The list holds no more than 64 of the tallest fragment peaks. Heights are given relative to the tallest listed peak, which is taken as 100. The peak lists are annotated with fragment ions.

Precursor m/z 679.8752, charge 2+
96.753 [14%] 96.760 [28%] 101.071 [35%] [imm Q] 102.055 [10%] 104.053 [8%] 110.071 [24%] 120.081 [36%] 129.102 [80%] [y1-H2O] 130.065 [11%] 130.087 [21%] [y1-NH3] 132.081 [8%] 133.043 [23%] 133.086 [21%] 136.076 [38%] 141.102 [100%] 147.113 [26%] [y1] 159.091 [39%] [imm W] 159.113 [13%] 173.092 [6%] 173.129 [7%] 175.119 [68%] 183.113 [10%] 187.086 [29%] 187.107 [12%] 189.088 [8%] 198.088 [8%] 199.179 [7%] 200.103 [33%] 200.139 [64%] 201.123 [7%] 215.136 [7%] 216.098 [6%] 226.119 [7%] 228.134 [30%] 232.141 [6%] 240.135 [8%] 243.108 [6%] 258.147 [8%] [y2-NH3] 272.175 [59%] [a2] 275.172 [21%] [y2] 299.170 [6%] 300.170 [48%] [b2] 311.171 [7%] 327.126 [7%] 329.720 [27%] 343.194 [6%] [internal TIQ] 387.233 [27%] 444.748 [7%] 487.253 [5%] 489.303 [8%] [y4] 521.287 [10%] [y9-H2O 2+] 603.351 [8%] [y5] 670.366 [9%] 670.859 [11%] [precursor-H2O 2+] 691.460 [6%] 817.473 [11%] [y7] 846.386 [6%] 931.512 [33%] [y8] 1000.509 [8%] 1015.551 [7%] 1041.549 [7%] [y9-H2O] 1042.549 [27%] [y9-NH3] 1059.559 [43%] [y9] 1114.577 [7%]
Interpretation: LWQNTLNTIQK
Estimated probability: 99%
Formula: C61H99N17O18
Monoisotopic mass: 1357.7354 Da
Error: +0.3 ppm
Intensity explained: 39%
Bond coverage: 7 of 10
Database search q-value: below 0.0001
Neutral mass: 1357.736 Da

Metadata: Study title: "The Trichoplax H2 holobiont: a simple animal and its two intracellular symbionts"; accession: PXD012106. The analysed material came from Trichoplax sp. H2. Sample details: material: whole animals. The digest was prepared with trypsin. Spectra were recorded on Q Exactive using HCD fragmentation.